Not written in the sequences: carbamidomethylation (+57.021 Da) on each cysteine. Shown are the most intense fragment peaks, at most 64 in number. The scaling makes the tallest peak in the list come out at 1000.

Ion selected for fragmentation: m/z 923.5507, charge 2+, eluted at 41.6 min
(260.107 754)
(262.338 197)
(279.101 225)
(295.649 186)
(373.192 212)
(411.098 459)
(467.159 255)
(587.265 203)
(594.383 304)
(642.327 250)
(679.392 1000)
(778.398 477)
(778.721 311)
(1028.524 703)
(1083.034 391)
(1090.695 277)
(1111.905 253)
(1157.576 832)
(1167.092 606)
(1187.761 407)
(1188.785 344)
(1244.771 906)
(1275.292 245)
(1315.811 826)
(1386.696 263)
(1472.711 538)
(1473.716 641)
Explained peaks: 594.383 is y11++ | 642.327 is b7-NH3 | 1090.695 is y10 | 1187.761 is y11 | 1244.771 is y12 | 1315.811 is y13
Best candidate: GLFNVAGPPPIPLSVIVR
Probability: 60%

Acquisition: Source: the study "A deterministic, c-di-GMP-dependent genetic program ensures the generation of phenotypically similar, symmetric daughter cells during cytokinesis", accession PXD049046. Sample species: Myxococcus xanthus. Sample details: material: cells; treatment: biotin 100 µM and cephalexin 35 µg/ml; time: 4 h; medium: 1% CTT liquid medium; extract: streptavidin enrichment of biotinylated proteins, on-bead tryptic digest. Proteins were digested with trypsin. Recorded with HCD fragmentation (instrument: Orbitrap Exploris 480).